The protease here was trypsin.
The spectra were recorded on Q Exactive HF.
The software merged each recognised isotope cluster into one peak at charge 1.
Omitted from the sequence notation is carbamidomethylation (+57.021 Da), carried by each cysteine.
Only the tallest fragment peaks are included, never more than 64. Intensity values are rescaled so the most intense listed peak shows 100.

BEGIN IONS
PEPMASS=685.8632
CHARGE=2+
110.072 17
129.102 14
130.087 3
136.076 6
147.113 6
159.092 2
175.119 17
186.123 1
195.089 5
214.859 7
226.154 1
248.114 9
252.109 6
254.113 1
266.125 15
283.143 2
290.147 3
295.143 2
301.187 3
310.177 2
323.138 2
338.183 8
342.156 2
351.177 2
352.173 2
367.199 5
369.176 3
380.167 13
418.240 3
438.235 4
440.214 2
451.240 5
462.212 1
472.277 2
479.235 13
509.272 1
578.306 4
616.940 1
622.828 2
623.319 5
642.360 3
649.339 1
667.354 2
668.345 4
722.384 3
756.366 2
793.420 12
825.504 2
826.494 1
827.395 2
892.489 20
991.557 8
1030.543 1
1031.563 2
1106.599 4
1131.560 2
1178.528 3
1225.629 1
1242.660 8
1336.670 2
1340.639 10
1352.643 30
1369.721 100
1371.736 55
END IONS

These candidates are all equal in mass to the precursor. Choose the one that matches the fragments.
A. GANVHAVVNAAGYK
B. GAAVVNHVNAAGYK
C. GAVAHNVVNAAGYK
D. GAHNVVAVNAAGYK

Best fit: D
Matches among the b and y ions: 11 for A, 9 for B, 9 for C and 16 for D.

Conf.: confident, 99%
Ions assigned:
110.072: H immonium
129.102: y1-H2O
130.087: y1-NH3
136.076: Y immonium
147.113: y1
248.114: b3-H2O
266.125: b3
310.177: y2
351.177: HNV internal
352.173: a4
367.199: y3
380.167: b4
438.235: y4
451.240: a5
462.212: b5-NH3
479.235: b5
509.272: y5
578.306: b6
623.319: y6
649.339: b7
722.384: y7
793.420: y8
892.489: y9
991.557: y10
1225.629: y12-NH3
1242.660: y12